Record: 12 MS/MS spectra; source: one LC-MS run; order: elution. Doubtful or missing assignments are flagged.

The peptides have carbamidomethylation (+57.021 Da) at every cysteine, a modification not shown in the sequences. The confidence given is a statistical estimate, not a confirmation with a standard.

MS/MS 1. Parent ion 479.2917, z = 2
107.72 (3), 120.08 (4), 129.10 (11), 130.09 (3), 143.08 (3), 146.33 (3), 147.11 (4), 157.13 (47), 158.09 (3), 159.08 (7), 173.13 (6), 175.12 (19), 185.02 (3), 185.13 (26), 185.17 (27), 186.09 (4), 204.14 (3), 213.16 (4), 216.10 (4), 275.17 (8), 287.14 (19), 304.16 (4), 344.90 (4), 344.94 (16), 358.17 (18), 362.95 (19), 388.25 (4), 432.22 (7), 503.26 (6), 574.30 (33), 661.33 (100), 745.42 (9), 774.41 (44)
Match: VLTNAAIAGK (probable)
Formula: C42H76N12O13
Observed mass: 956.569 Da
Fragment ions:
* 129.10 = y1-H2O
* 130.09 = y1-NH3
* 147.11 = y1
* 185.17 = a2
* 204.14 = y2
* 213.16 = b2
* 275.17 = y3
* 388.25 = y4
* 745.42 = y8

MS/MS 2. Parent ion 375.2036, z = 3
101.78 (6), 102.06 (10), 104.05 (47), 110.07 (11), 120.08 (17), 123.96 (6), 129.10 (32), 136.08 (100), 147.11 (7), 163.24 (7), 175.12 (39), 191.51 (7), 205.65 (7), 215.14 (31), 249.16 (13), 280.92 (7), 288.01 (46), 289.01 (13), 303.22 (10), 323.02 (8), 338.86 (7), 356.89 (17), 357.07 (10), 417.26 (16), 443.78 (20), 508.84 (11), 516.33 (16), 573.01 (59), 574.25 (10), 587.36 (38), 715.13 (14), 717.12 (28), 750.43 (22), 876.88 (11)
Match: MELYAVNKR (secure)
Formula: C49H82N14O14S
Observed mass: 1122.589 Da
Fragment ions:
* 102.06 = immonium E
* 104.05 = immonium M
* 136.08 = immonium Y
* 175.12 = y1
* 303.22 = y2
* 417.26 = y3
* 516.33 = y4
* 587.36 = y5
* 750.43 = y6

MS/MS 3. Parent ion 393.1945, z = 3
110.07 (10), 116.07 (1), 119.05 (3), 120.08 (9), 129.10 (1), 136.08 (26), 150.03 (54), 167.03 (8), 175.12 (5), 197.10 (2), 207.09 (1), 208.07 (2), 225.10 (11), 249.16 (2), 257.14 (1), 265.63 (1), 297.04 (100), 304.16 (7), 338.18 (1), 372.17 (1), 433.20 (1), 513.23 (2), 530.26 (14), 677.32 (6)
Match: YISHFPEER (secure)
Formula: C54H76N14O16
Observed mass: 1176.562 Da
Fragment ions:
* 110.07 = immonium H
* 120.08 = immonium F
* 136.08 = immonium Y
* 175.12 = y1
* 249.16 = a2
* 265.63 = y4++
* 304.16 = y2
* 338.18 = internal ISH
* 372.17 = internal SHF
* 433.20 = y3
* 513.23 = y4-NH3
* 530.26 = y4
* 677.32 = y5

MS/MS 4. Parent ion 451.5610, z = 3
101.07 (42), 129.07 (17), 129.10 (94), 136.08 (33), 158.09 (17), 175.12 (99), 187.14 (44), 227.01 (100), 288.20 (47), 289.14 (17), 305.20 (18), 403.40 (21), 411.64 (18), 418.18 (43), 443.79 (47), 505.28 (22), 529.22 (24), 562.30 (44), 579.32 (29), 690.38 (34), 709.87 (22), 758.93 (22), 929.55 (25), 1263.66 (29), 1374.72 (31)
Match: CKELQDQYLR (secure)
Formula: C57H93N17O19S
Observed mass: 1351.661 Da
Fragment ions:
* 101.07 = immonium Q
* 136.08 = immonium Y
* 158.09 = y1-NH3
* 175.12 = y1
* 288.20 = y2
* 289.14 = b2
* 418.18 = b3
* 562.30 = y4-NH3
* 579.32 = y4

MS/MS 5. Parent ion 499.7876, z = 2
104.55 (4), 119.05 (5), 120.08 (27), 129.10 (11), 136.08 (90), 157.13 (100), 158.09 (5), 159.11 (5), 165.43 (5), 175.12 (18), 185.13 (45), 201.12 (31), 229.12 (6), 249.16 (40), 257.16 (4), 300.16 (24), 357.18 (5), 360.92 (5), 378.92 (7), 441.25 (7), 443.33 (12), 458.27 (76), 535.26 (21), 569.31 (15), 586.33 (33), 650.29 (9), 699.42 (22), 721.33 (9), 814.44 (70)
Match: ALDIQPSVR (secure)
Formula: C43H75N13O14
Observed mass: 997.561 Da
Fragment ions:
* 157.13 = a2
* 158.09 = y1-NH3
* 175.12 = y1
* 185.13 = b2
* 201.12 = internal LD-CO
* 229.12 = internal LD
* 257.16 = y2-NH3
* 300.16 = b3
* 357.18 = internal DIQ
* 441.25 = y4-NH3
* 458.27 = y4
* 569.31 = y5-NH3
* 586.33 = y5
* 699.42 = y6
* 814.44 = y7

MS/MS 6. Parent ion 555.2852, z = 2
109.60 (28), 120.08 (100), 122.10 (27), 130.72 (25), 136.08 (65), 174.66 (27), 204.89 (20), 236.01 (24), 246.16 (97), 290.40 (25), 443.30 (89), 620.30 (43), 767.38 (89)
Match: QTLFSATDAR (probable)
Formula: C47H76N14O17
Observed mass: 1108.556 Da
Fragment ions:
* 120.08 = immonium F
* 246.16 = y2
* 620.30 = y6
* 767.38 = y7

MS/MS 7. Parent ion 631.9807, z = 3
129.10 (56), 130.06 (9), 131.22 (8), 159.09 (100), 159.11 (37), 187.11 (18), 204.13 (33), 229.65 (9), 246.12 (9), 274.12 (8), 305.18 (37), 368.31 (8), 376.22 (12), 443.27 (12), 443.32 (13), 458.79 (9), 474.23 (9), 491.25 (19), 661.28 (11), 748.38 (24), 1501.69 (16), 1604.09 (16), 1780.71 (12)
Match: VSWSSDKQDIASVDATGK (probable)
Formula: C80H128N22O31
Observed mass: 1892.920 Da
Fragment ions:
* 129.10 = y1-H2O
* 159.09 = immonium W
* 159.11 = a2
* 187.11 = b2
* 204.13 = y2
* 246.12 = y5++
* 274.12 = internal SW
* 305.18 = y3
* 376.22 = y4
* 491.25 = y5
* 748.38 = y8
* 1501.69 = b14-NH3

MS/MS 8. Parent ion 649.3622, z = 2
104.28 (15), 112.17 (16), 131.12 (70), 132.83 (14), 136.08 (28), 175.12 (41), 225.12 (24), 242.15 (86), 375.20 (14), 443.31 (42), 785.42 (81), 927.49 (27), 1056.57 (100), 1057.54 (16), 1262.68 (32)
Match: IQIGTPLAEAER (probable)
Formula: C56H96N16O19
Observed mass: 1296.710 Da
Fragment ions:
* 175.12 = y1
* 225.12 = b2-NH3
* 242.15 = b2
* 375.20 = y3
* 785.42 = y7
* 1056.57 = y10

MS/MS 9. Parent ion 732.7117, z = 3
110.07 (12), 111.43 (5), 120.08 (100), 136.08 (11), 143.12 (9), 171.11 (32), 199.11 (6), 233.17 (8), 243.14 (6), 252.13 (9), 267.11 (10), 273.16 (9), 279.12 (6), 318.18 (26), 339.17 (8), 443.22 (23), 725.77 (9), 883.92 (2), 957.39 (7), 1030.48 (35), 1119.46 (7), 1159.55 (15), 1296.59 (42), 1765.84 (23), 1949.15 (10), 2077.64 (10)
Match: VAFIPTASIHEGYTGYVGSAR (probable)
Formula: C100H150N26O30
Observed mass: 2195.113 Da
Fragment ions:
* 110.07 = immonium H
* 120.08 = immonium F
* 136.08 = immonium Y
* 143.12 = a2
* 171.11 = b2
* 199.11 = internal PT
* 267.11 = internal HE
* 318.18 = b3
* 1030.48 = y10
* 1159.55 = y11
* 1296.59 = y12
* 1765.84 = y17

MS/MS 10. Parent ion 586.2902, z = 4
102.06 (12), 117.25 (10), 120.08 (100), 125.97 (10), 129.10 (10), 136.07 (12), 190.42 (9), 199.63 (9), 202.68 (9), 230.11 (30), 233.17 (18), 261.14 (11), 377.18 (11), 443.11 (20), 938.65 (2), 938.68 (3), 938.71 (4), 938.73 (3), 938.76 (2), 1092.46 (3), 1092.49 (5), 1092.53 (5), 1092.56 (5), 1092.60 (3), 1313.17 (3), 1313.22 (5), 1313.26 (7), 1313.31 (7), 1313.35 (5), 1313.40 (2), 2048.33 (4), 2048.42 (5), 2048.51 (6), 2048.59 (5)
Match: TQFIEQFINESDVYSEKHK (uncertain)
Observed mass: 2341.132 Da
Fragment ions:
* 102.06 = immonium E
* 120.08 = immonium F
* 129.10 = y1-H2O
* 136.07 = immonium Y
* 230.11 = b2
* 377.18 = b3
* 1092.53 = y9

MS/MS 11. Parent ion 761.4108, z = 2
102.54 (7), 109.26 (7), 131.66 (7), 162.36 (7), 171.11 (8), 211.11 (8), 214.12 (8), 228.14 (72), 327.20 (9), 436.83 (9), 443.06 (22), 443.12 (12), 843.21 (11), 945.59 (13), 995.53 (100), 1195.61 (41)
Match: INVAEPFTFASGIR (uncertain)
Observed mass: 1520.807 Da
Fragment ions:
* 171.11 = internal VA
* 211.11 = b2-NH3
* 214.12 = internal NV
* 228.14 = b2
* 327.20 = b3
* 995.53 = y9
* 1195.61 = y11

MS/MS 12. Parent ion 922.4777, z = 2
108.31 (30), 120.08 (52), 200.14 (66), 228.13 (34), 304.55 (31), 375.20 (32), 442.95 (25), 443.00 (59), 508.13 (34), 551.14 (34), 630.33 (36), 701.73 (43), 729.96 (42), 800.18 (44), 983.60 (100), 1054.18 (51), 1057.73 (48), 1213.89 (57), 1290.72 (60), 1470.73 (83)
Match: NLFPDNCPITVVVEAR (uncertain)
Observed mass: 1842.941 Da
Fragment ions:
* 120.08 = immonium F
* 200.14 = a2
* 228.13 = b2
* 375.20 = b3
* 983.60 = y9

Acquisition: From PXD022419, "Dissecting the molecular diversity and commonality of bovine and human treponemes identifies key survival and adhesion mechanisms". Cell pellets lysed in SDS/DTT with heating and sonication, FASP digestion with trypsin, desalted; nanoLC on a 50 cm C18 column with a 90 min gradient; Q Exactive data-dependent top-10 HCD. Experimental condition: material: cell pellet. Proteolysis: trypsin. Tandem mass spectra were obtained on Q Exactive.